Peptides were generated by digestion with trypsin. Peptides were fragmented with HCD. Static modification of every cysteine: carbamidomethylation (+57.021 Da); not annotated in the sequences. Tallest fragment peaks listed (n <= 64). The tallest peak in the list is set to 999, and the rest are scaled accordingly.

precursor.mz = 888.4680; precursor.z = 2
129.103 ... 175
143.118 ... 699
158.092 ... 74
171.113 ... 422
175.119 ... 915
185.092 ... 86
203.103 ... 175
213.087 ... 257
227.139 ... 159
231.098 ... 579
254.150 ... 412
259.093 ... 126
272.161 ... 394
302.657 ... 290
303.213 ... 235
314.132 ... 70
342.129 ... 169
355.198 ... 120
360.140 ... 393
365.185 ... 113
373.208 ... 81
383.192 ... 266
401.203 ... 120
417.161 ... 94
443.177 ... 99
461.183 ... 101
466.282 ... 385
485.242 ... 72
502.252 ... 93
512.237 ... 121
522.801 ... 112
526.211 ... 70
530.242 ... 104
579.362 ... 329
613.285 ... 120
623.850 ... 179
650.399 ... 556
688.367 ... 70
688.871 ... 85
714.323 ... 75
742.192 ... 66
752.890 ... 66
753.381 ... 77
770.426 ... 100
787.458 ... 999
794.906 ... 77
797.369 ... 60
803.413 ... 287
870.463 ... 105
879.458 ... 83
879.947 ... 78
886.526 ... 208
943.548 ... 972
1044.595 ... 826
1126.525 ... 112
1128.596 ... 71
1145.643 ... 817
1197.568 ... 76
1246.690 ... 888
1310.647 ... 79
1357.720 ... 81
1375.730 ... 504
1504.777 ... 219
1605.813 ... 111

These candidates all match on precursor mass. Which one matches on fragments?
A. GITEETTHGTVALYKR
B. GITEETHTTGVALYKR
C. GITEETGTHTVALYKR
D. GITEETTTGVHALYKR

Result: D, GITEETTTGVHALYKR. b and y ions matched to peaks: 23 for A, 21 for B, 21 for C and 25 for D.

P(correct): 99%
Matched peaks: a2 = 143.118 | y1-NH3 = 158.092 | b2 = 171.113 | y1 = 175.119 | int(TT-H2O) = 185.092 | int(TT) = 203.103 | int(TE-H2O) = 213.087 | int(TE) = 231.098 | b3-H2O = 254.150 | int(EE) = 259.093 | b3 = 272.161 | y2 = 303.213 | int(TEE-H2O) = 342.129 | int(TEE) = 360.140 | a4 = 373.208 | b4-H2O = 383.192 | b4 = 401.203 | y3 = 466.282 | a5 = 502.252 | b5-H2O = 512.237 | y9^2+ = 522.801 | b5 = 530.242 | y4 = 579.362 | b6-H2O = 613.285 | y11^2+ = 623.850 | y5 = 650.399 | y12^2+ = 688.367 | y12^2+ 13C = 688.871 | b7-H2O = 714.323 | y13^2+ = 752.890 | y6-NH3 = 770.426 | y6 = 787.458 | y14-NH3^2+ = 794.906 | y14^2+ = 803.413 | precursor-H2O^2+ = 879.458 | precursor-NH3^2+ = 879.947 | y7 = 886.526 | y8 = 943.548 | y9 = 1044.595 | y10 = 1145.643 | b12 = 1197.568 | y11 = 1246.690 | b13 = 1310.647 | y12-H2O = 1357.720 | y12 = 1375.730 | y13 = 1504.777 | y14 = 1605.813